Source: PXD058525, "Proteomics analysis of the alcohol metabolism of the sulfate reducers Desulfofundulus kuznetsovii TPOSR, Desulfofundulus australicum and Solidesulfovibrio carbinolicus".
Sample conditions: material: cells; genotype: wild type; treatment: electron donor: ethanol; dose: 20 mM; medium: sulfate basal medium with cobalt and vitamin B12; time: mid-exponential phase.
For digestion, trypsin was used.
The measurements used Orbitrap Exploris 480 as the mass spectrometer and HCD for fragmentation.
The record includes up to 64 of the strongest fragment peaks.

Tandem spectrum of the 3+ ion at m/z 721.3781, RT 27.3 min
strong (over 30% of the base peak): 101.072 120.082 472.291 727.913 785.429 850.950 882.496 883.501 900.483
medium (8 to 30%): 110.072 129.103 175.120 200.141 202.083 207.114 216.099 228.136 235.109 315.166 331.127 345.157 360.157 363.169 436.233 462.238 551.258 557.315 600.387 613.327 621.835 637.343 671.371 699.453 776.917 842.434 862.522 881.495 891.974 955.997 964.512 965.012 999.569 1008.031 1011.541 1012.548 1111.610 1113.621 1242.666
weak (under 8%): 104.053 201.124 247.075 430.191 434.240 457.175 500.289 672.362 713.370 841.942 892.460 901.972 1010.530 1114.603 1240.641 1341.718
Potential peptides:
#1 FSQVMDLVENHYVKPVTR - 99%
Modified residues: none | Chemical formula: C97H152N26O28S | Theoretical neutral mass: 2161.0990 Da | Error: +6.2 ppm | Explained intensity: 71% | Bonds covered: 15 of 17 | From protein: Peptidase S41 (C3Y92_08040, A0A4V0YQR1) | Residues: 37-54 | Order taken from the database: P15-T17
Peak labels:
y1 175.120
y4 472.291
y5 600.387
y6 699.453
y7 862.522
y8^2 500.289
y9 1113.621
y9^2 557.315
y10 1242.666
y10^2 621.835
y11^2 671.371
y12^2 727.913
y13^2 785.429
y14^2 850.950
y15^2 900.483
y16^2 964.512
y17^2 1008.031
b2 235.109
b3 363.169
b4 462.238
y4-NH3^2 228.136
y10-NH3^2 613.327
y13-NH3^2 776.917
y14-H2O^2 841.942
y14-NH3^2 842.434
y15-NH3^2 891.974
y16-NH3^2 955.997
b3-H2O 345.157
a2 207.114
a4 434.240
int(VT) 201.124
int(SQ) 216.099
int(MD) 247.075
int(SQV) 315.166
imm(Q) 101.072
imm(M) 104.053
imm(H) 110.072
imm(F) 120.082
y16^2 iso1 965.012